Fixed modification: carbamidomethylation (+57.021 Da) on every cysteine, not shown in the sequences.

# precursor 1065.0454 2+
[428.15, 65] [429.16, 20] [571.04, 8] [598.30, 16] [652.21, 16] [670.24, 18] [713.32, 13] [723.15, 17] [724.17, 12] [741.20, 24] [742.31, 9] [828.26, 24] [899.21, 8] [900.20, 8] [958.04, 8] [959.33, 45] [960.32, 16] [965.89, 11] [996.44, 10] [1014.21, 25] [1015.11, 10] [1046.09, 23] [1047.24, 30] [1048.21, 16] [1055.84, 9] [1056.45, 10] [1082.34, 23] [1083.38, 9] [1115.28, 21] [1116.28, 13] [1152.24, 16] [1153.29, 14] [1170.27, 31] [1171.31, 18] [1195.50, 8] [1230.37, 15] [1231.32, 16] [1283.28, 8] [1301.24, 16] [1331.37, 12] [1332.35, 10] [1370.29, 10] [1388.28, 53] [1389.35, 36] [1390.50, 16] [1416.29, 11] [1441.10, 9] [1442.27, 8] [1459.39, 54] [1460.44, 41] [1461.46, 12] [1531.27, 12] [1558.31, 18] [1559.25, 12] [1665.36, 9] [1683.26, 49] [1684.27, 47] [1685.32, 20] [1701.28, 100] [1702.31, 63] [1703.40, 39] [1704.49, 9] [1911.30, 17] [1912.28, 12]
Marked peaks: {"y4": 428.15, "y6 +GL": 598.30, "y8 +DD": 828.26, "y9 +M": 959.33, "y11 +GV": 1115.28, "y12 +D": 1230.37, "y13 +T": 1331.37, "y14 +G": 1388.28, "y15 +A": 1459.39, "y16 +V": 1558.31, "y19++ +DQL": 958.04, "b5": 571.04, "b6 +V": 670.24, "b7 +A": 741.20, "b9 +GT": 899.21, "b10 +D": 1014.21, "b12 +GV": 1170.27, "b13 +M": 1301.24, "b14 +D": 1416.29, "b15 +D": 1531.27, "b6-H2O": 652.21, "b7-H2O": 723.15, "b12-H2O": 1152.24, "b13-H2O": 1283.28, "y7 or a7": 713.32, "parent-H2O++": 1055.84, "y4 iso1": 429.16, "b7 iso1": 742.31, "y9 iso1": 960.32, "b10 iso1": 1015.11, "y11 iso1": 1116.28, "b12 iso1": 1171.31, "y13 iso1": 1332.35, "y14 iso1": 1389.35, "y15 iso1": 1460.44, "y16 iso1": 1559.25}
Candidate sequences:
* TLDQLVAGTDGVMDDGLPLAK	firm
Elemental formula: C91H153N23O33S; Intensity explained: 55%; Bonds covered: 12 of 20; Order not fixed by the main ion series: T1-L2, D3-L5, G11-V12, G16-L17, P18-K21

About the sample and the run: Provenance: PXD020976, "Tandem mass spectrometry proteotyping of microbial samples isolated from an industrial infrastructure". Proteins were subjected to digestion with trypsin. Spectrometer: LTQ Orbitrap. Fragments were measured at unit resolution, so match them within 0.5 m/z.